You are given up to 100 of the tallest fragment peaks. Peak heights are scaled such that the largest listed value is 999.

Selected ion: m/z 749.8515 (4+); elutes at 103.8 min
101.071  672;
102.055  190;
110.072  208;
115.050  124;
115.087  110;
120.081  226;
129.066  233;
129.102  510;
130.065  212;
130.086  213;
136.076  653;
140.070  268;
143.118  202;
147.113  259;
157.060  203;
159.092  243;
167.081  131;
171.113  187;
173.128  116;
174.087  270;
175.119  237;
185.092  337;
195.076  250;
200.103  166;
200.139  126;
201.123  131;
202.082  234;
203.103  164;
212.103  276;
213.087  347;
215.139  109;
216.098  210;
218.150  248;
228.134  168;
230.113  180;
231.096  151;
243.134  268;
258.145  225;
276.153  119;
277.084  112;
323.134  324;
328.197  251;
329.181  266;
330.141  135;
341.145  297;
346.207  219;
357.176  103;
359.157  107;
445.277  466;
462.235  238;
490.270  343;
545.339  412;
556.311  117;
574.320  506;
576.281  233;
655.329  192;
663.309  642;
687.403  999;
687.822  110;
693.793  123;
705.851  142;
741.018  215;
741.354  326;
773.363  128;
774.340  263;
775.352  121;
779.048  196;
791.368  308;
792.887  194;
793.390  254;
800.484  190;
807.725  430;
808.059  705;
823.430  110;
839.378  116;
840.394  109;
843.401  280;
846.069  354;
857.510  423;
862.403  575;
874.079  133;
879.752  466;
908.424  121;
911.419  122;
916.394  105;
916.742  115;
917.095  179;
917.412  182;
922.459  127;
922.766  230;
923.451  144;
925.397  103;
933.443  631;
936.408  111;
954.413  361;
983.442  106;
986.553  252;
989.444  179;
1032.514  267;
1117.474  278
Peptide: ETQTDSISRYETSSTSAGDRYDSLLGR selected as M+1 (probable, 90%)
Formula: C122H195N37O51
Protein: Protein phosphatase 1 regulatory subunit 12A (PPP1R12A, O14974)
Location: 881-907
Organism: Homo sapiens
Precursor neutral mass: 2995.377 Da (M+1 peak)
Marked peaks: 101.071 -> Imm-Q | 102.055 -> a(1) | 136.076 -> Imm-Y | 175.119 -> y(1) | 203.103 -> a(2) | 213.087 -> b(2)-H2O | 216.098 -> internal-SAG | 231.096 -> b(2) | 328.197 -> y(3)-NH3 | 341.145 -> b(3)-H2O | 359.157 -> b(3) | 490.270 -> y(8)^2+ | 545.339 -> y(5) | 655.329 -> y(12)^2+ | 705.851 -> y(13)^2+ | 741.018 -> y(20)^3+ | 741.354 -> y(20)^3+ isotope | 775.352 -> b(7) | 792.887 -> y(15)^2+ | 793.390 -> y(15)^2+ isotope | 807.725 -> y(22)^3+ | 808.059 -> y(22)^3+ isotope | 823.430 -> y(7) | 843.401 -> y(16)^2+ | 846.069 -> y(23)^3+ | 879.752 -> y(24)^3+

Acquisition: Species of origin: Homo sapiens. The protease here was trypsin. Spectra were acquired by HCD fragmentation.